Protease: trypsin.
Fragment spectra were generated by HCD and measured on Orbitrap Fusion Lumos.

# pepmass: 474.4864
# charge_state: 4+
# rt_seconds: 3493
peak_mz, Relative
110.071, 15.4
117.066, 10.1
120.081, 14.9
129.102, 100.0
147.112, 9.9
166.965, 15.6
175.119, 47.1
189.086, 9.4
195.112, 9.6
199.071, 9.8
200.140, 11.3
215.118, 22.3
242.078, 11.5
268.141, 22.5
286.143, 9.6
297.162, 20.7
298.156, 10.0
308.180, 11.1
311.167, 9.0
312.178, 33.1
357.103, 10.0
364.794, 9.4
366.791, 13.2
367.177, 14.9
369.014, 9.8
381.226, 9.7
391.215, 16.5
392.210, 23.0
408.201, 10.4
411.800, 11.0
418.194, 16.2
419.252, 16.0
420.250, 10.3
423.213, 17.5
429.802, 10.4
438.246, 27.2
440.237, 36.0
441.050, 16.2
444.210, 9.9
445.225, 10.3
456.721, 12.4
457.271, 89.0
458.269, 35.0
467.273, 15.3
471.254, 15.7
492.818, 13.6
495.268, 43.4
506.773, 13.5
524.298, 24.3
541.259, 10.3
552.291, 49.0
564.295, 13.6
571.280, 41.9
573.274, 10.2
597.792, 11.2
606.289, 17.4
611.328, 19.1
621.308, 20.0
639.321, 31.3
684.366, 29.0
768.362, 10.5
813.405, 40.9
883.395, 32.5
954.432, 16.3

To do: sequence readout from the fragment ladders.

The precursor ion at m/z 474.4864 carries charge 4+, so its neutral mass is 1893.916 Da.

We read the y series from the C-terminus, starting from water plus a proton (19.018):
y1 175.119: +156.101 = R
y2 312.178: +137.059 = H
y3 440.237: +128.059 = Q
y4 571.280: +131.043 = M
y5 684.366: +113.086 = L/I
y6 813.405: +129.039 = E
Taking the last y ion from MH+ leaves 1081.52 = a gap, left open

With a proton (1.007) as the starting point, the b ladder from the N-terminus reads:
b ion 268.141: +267.134 = a gap, left open
b ion 381.226: +113.085 = L/I
b ion 438.246: +57.020 = G
b ion 495.268: +57.022 = G
b ion 552.291: +57.023 = G
b ion 639.321: +87.030 = S
b ion 768.362: +129.041 = E
b ion 883.395: +115.033 = D
b ion 954.432: +71.037 = A

Joining the ladders at b 954.432 and y 813.405: 128.09 = K

The steps fix [267.134]LGGGSEDAKELMQHR, where a mass stands for residues that they leave open. Read L as L or I.

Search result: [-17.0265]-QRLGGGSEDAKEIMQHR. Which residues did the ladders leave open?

267.134: [-17.0265]-QR, 267.133 by calculation
The peptide's calculated mass is 1893.912 Da.

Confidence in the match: almost certain
Annotated peaks: 110.071 H immonium, 175.119 y1, 200.140 int. AK, 268.141 b2, 286.143 y4++, 312.178 y2, 381.226 b3, 423.213 y3-NH3, 438.246 b4, 440.237 y3, 444.210 int. EDAK, 467.273 a5, 471.254 y7++, 495.268 b5, 506.773 y8++, 524.298 a6, 552.291 b6, 571.280 y4, 606.289 b12++, 611.328 a7, 621.308 b7-H2O, 639.321 b7, 684.366 y5, 768.362 b8, 813.405 y6, 883.395 b9, 954.432 b10